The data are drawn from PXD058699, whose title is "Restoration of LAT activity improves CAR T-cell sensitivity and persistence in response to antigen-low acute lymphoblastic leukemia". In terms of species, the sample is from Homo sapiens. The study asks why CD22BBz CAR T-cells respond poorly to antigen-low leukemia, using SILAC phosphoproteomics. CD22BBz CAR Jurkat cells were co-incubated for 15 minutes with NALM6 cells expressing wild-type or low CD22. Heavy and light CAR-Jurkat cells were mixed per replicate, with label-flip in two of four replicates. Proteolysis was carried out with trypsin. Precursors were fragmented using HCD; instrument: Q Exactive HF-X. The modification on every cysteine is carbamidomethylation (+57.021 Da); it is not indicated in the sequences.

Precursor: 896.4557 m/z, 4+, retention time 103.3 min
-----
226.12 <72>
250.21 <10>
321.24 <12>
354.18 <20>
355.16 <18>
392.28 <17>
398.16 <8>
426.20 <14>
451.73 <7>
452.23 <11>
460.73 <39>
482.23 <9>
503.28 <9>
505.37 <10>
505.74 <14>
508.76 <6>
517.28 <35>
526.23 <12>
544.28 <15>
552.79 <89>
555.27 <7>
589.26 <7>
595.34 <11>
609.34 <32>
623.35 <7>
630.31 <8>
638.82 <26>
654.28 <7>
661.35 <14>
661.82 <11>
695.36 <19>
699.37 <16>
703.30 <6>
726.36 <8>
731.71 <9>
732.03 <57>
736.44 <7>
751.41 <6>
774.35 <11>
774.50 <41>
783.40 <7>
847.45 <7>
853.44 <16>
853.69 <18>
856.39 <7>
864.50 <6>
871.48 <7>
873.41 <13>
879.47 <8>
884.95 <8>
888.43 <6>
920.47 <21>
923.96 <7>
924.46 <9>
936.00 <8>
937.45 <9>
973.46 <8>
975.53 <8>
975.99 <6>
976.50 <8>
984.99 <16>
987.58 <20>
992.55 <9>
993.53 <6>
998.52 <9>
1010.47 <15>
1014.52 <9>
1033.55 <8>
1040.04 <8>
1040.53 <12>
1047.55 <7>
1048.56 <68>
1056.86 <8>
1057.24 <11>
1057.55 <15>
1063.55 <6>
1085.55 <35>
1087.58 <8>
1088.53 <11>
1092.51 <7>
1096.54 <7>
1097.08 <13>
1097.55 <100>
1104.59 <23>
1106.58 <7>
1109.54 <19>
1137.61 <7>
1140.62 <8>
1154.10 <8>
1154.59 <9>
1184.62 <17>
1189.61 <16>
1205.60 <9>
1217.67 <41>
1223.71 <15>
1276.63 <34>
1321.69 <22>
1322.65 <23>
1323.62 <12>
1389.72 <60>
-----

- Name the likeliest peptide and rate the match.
  GDPQQQSITHIAIPQEAYNAVHVSGS[Phospho]PTALAAVK[Label:2H(4)] (highly likely)

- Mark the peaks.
  - 226.12: int(PQ)
- 250.21: y2
- 321.24: y3
- 354.18: int(PQQ)
- 355.16: int(PQE)
- 392.28: y4
- 398.16: b4
- 426.20: int(PQEA)
- 482.23: int(PQQQ)
- 505.37: y5
- 526.23: b5
- 589.26: int(PQEAY)
- 630.31: b12-NH3^2
- 638.82: b12^2
- 654.28: b6
- 661.35: y13^2
- 695.36: b13^2
- 703.30: int(PQEAYN)
- 732.03: y21^3
- 774.50: y8
- 853.44: y32^4
- 853.69: y32^4 iso1
- 871.48: y18-H3PO4^2
- 884.95: y17^2
- 920.47: y18^2
- 936.00: y19-H3PO4^2
- 975.99: y19-H2O^2
- 984.99: y19^2
- 987.58: y11-H3PO4
- 998.52: y10
- 1048.56: y21-H3PO4^2
- 1085.55: y11
- 1088.53: y21-H2O^2
- 1092.51: b10
- 1097.55: y21^2
- 1140.62: y23-H3PO4^2
- 1184.62: y12
- 1189.61: y23^2
- 1205.60: b11
- 1223.71: y13-H3PO4
- 1276.63: b12
- 1321.69: y13
- 1389.72: b13